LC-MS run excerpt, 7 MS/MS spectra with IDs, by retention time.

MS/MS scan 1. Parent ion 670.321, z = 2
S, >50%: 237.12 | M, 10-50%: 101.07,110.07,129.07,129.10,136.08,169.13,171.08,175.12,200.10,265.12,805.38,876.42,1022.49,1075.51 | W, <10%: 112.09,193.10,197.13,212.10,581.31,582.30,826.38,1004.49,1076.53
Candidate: TYAQAGLEEMAR (prob. 0.90)
Neutral mass: 1338.627 Da | Stretches of unproven order: T1-Y2, G6-A11
Fragment assignments: 237.12 = a2 | 805.38 = y7 | 265.12 = b2 | 876.42 = y8 | 101.07 = immonium Q | 136.08 = immonium Y | 1075.51 = y10 | 200.10 = internal-AQ | 129.07 = internal-AG | 175.12 = y1 | 1004.49 = y9 | 112.09 = immonium R-17

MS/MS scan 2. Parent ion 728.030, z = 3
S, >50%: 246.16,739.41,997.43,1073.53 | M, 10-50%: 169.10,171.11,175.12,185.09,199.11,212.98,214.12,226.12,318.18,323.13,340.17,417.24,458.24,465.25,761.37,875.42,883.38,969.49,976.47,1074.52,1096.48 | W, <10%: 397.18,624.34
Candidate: VNGSEPQNGLIPTNTNEVGGGK (prob. 0.90)
Neutral mass: 2181.068 Da | Stretches of unproven order: V1-N2, G3-G9, T15-E17, G19-K22
Fragment assignments: 1073.53 = y11 | 883.38 = b9 | 318.18 = y4 | 875.42 = y9 | 976.47 = y10 | 761.37 = y8 | 214.12 = b2 | 340.17 = b4-18 | 417.24 = y5 | 397.18 = internal-PQNG

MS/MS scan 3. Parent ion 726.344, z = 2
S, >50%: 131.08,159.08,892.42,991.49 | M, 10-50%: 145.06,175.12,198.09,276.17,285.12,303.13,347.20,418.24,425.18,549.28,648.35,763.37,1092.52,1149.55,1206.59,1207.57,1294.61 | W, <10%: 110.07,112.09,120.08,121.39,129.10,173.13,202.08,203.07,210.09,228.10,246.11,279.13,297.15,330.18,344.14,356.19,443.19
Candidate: SASGGTVEDVMAATR (prob. 0.99)
Neutral mass: 1450.673 Da | Stretches of unproven order: S1-A2
Fragment assignments: 892.42 = y8 | 131.08 = a2 | 159.08 = b2 | 991.49 = y9 | 763.37 = y7 | 648.35 = y6 | 285.12 = b4-18 | 549.28 = y5 | 175.12 = y1 | 418.24 = y4 | 1092.52 = y10 | 347.20 = y3 | 145.06 = internal-SG | 1206.59 = y12 | 1149.55 = y11 | 303.13 = b4 | 276.17 = y2 | 443.19 = b6-18 | 246.11 = b3 | 344.14 = internal-VED | 202.08 = internal-SGG | 228.10 = b3-18 | 330.18 = y3-17 | 112.09 = immonium R-17

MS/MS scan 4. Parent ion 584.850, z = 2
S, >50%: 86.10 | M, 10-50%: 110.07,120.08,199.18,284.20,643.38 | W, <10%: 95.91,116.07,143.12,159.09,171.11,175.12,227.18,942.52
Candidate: IIGIEPGAGLTK (prob. 0.90)
Neutral mass: 1167.685 Da | Stretches of unproven order: I4-E5, P6-K12
Fragment assignments: 86.10 = immonium L/I | 199.18 = a2 | 643.38 = y7 | 284.20 = b3 | 227.18 = b2 | 143.12 = internal-IG-28 | 942.52 = y10 | 171.11 = internal-IG

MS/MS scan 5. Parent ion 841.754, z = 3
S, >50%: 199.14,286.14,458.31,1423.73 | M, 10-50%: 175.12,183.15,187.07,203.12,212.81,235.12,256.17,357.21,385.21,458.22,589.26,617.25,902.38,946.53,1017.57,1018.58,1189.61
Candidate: VVGEVMGQYHPHGDAPIYDALVR (prob. 0.90)
Neutral mass: 2522.240 Da | Stretches of unproven order: V5-H10, P11-H12, G13-D14, P16-D19, A20-V22
Fragment assignments: 1423.73 = y13 | 199.14 = b2 | 458.31 = y4 | 286.14 = internal-VGE | 385.21 = b4 | 1017.57 = y9 | 175.12 = y1 | 1189.61 = y11 | 187.07 = internal-GE | 256.17 = b3 | 946.53 = y8 | 235.12 = internal-HP | 357.21 = a4

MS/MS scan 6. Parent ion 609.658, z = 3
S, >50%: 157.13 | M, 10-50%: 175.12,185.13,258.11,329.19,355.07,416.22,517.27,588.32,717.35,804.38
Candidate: AIAADIVAQGLSEATSPGR (prob. 0.90)
Neutral mass: 1825.952 Da | Stretches of unproven order: A1-I2, A3-L11, P17-G18
Fragment assignments: 157.13 = a2 | 185.13 = b2 | 804.38 = y8 | 258.11 = internal-AAD | 517.27 = y5 | 588.32 = y6 | 329.19 = y3 | 175.12 = y1 | 416.22 = y4 | 717.35 = y7

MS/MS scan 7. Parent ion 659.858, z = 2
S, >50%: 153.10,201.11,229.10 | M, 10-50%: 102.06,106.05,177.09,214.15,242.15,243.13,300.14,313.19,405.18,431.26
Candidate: QIAIFVLEPMAS (prob. 0.90)
Neutral mass: 1317.701 Da | Stretches of unproven order: Q1-I2, I4-E8, P9-M10
Fragment assignments: 300.14 = internal-PMA | 177.09 = y2 | 214.15 = a2 | 102.06 = immonium E | 313.19 = b3 | 106.05 = y1 | 431.26 = internal-AIFV | 242.15 = b2 | 405.18 = y4

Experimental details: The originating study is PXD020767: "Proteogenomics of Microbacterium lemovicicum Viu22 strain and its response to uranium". The sample is from Microbacterium sp. LEw-1055. The peptides result from digestion with trypsin. Measured on Q Exactive HF.